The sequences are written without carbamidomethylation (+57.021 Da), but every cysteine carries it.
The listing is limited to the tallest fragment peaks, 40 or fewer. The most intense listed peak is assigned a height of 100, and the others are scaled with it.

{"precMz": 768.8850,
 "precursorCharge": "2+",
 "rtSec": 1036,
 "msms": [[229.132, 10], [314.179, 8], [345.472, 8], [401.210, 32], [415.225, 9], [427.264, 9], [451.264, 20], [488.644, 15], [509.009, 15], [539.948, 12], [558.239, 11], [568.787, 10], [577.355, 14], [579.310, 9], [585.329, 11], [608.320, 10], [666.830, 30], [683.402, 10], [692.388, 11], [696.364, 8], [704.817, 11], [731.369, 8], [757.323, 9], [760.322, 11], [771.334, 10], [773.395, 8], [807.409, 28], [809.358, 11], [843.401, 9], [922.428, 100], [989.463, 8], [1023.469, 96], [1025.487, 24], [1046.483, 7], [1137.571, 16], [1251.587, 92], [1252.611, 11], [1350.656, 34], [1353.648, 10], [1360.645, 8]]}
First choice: SVVDLTDDDIAAFR 0.99
Modifications: none
Elemental formula: C66H105N17O25
Monoisotopic mass: 1535.7468 Da
Precursor mass error: +5.7 ppm
Cleavages seen: 7 of 13
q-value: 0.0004
Stretches of unproven order: S1-V2, I10-R14
Peak identities: 401.21 [b4], 568.79 [y10++], 577.36 [y5], 666.83 [y12-H2O++], 807.41 [y7], 922.43 [y8], 1023.47 [y9], 1251.59 [y11], 1350.66 [y12]

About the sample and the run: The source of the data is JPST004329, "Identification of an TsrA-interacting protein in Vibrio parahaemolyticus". Conditions of this sample: organism: Vibrio parahaemolyticus; strain: RIMD2210633. Enzyme: trypsin.